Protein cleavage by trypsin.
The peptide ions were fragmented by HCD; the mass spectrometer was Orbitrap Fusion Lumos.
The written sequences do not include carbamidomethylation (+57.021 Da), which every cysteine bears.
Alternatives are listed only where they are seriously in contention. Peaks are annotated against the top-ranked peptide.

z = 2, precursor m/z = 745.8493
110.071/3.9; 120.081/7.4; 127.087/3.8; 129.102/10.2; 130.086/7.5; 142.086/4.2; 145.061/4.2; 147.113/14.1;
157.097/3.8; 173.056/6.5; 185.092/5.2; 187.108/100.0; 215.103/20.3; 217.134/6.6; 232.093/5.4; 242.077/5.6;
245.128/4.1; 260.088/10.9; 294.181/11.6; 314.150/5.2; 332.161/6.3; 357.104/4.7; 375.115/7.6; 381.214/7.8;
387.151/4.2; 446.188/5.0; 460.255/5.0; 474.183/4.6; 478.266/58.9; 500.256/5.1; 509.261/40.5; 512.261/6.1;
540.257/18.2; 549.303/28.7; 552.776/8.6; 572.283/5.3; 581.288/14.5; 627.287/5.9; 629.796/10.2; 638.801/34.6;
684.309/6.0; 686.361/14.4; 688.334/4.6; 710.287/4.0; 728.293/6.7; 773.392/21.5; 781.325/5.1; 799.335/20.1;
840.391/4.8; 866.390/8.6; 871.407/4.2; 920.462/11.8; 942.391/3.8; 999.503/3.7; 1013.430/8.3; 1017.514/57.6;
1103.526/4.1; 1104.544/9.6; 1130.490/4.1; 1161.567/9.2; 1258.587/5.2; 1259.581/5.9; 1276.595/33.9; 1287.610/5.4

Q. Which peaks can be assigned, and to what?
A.
110.071	immonium H
120.081	immonium F
129.102	y1-H2O
130.086	y1-NH3
145.061	internal GS
147.113	y1
157.097	internal SP-CO
173.056	internal N[+0.9840]G
185.092	internal SP
187.108	a2
215.103	b2
217.134	internal PF-CO
242.077	internal N[+0.9840]GS-H2O
245.128	internal PF
260.088	internal N[+0.9840]GS
294.181	y2
314.150	internal SPF-H2O
332.161	internal SPF
381.214	y3
387.151	b4
446.188	a5
460.255	y4-H2O
474.183	b5
478.266	y4
500.256	y9-H2O++
509.261	y9++
540.257	internal PFSHA
549.303	y5
552.776	y10++
572.283	y11-H2O++
581.288	y11++
629.796	y12-H2O++
638.801	y12++
686.361	y6
688.334	y13++
773.392	y7
920.462	y8
942.391	b9
999.503	y9-H2O
1013.430	b10
1017.514	y9
1104.544	y10
1161.567	y11
1258.587	y12-H2O
1259.581	y12-H2O isotope
1276.595	y12

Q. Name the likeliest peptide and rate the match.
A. DVN[+0.9840]GSPFSHAPSFK 99%

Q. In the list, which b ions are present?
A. b2, b4, b5, b9 and b10.

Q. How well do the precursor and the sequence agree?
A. The theoretical m/z is 745.8492, which gives an error of +0.2 ppm.

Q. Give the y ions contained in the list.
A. y1, y2, y3, y4, y5, y6, y7, y8, y9, y10, y11, y12 and y13.

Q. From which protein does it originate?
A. F-box only protein 30 (Fbxo30, Q8BJL1), residues 379 to 392.